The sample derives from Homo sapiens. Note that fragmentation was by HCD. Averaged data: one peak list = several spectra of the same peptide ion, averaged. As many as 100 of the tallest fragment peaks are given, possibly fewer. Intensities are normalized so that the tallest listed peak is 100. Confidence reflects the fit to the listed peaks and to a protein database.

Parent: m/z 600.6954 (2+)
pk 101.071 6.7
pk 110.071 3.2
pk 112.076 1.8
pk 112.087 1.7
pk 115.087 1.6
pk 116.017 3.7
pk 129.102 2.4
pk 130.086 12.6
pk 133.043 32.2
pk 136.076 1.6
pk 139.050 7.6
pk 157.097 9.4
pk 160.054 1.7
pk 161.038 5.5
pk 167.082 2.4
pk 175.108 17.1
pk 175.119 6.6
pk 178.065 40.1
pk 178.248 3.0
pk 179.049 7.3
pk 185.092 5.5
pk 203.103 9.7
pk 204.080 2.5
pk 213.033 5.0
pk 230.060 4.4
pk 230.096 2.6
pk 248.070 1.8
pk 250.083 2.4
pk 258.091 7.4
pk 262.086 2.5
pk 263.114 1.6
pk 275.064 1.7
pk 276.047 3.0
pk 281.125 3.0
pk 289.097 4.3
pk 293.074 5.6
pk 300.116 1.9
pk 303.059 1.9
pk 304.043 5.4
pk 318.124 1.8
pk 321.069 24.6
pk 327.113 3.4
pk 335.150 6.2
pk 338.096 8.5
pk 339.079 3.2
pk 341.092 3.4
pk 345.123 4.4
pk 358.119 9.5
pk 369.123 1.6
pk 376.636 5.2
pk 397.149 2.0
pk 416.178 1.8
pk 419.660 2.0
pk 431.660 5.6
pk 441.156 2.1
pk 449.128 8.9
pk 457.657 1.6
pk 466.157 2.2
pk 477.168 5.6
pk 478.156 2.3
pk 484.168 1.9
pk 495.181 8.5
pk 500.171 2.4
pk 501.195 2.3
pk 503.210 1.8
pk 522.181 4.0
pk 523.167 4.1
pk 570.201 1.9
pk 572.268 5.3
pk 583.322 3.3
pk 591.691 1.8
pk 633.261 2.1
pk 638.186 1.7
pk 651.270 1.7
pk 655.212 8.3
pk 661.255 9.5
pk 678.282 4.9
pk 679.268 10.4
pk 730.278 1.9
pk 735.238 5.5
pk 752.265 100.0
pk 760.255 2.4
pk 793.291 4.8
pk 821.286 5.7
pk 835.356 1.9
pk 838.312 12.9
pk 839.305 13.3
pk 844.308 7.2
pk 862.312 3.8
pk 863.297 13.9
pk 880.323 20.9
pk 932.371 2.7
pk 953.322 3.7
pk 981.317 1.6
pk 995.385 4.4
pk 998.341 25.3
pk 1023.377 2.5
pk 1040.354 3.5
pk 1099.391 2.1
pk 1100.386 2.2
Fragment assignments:
y1 +R	175.119
y2 +C[Carbamidomethyl]	335.150
y3 +C[Carbamidomethyl]	495.181
y4 +C[Carbamidomethyl]	655.212
y5 +P	752.265
y5++	376.636
y6 +Q	880.323
y7 +C[Carbamidomethyl]	1040.354
b2 +C[Carbamidomethyl]C[Carbamidomethyl]	321.069
b3 +Q	449.128
y2-NH3	318.124
y3-H2O	477.168
y3-NH3	478.156
y4-NH3	638.186
y5-NH3	735.238
y6-NH3	863.297
b2-H2O	303.059
a1	133.043
a2	293.074
precursor-H2O++	591.691
Imm-Q	101.071
Imm-R-NH3	112.087
Rank 1: C[Carbamidomethyl]C[Carbamidomethyl]QPC[Carbamidomethyl]C[Carbamidomethyl]C[Carbamidomethyl]R
Estimated probability: 99%
Mods: carbamidomethylation on C1, carbamidomethylation on C2, carbamidomethylation on C5, carbamidomethylation on C6 and carbamidomethylation on C7; Formula: C41H69N17O15S5; Bond coverage: 7 of 7; Residues whose order the peaks leave open: none